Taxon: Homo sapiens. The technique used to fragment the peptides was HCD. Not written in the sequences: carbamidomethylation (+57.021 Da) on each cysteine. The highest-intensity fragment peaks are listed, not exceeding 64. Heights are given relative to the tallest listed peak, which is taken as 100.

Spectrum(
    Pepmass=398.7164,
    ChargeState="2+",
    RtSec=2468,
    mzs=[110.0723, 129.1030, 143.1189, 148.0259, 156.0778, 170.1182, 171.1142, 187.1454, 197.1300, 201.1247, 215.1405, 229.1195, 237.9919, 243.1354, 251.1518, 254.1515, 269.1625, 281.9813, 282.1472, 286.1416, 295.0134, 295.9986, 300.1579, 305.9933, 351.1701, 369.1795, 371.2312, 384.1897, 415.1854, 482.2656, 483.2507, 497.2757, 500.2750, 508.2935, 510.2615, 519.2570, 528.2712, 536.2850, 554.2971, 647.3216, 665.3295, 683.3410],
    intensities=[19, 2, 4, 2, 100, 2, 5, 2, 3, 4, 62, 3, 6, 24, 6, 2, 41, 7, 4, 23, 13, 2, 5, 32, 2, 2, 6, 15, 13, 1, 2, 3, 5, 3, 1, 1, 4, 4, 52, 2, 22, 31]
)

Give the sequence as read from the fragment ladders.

Taking the precursor at m/z 398.7164 with its charge of 2+, we get a neutral mass of 795.418 Da.

The y-ion series, read from the C-terminus, with a start of 19.018 (water plus a proton):
y1 156.0778: +137.0600 = H
y2 269.1625: +113.0847 = L/I
y3 384.1897: +115.0272 = D
y4 497.2757: +113.0860 = L/I
y5 554.2971: +57.0214 = G
y6 683.3410: +129.0439 = E
The last y ion falls 113.08 short of MH+, which corresponds to L/I

b series | from N-terminus | start H+ (1.007):
b2 243.1354: +242.1281 = possibly E + L/I, or K + N (order not shown)
b3 300.1579: +57.0225 = G
b5 528.2712: +228.1133 = possibly D + L/I, or E + V (order not shown)
From the final b ion to the full peptide (MH+, water subtracted): 250.14 = possibly H + L/I (order not shown)

The spectrum is assigned to IEGLDIH, calculated mass 795.413 Da. The masses do not tell L from I, so that choice is not read from the ladders.

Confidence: almost certain
Labelled peaks: 156.0778 (y1), 269.1625 (y2), 384.1897 (y3), 497.2757 (y4), 554.2971 (y5), 683.3410 (y6), 243.1354 (b2), 300.1579 (b3), 528.2712 (b5), 251.1518 (y2-H2O), 536.2850 (y5-H2O), 665.3295 (y6-H2O), 282.1472 (b3-H2O), 510.2615 (b5-H2O), 215.1405 (a2), 500.2750 (a5), 143.1189 (internal-GL-CO), 171.1142 (internal-GL), 201.1247 (internal-LD-CO), 229.1195 (internal-LD), 286.1416 (internal-GLD), 415.1854 (internal-EGLD), 110.0723 (immonium H)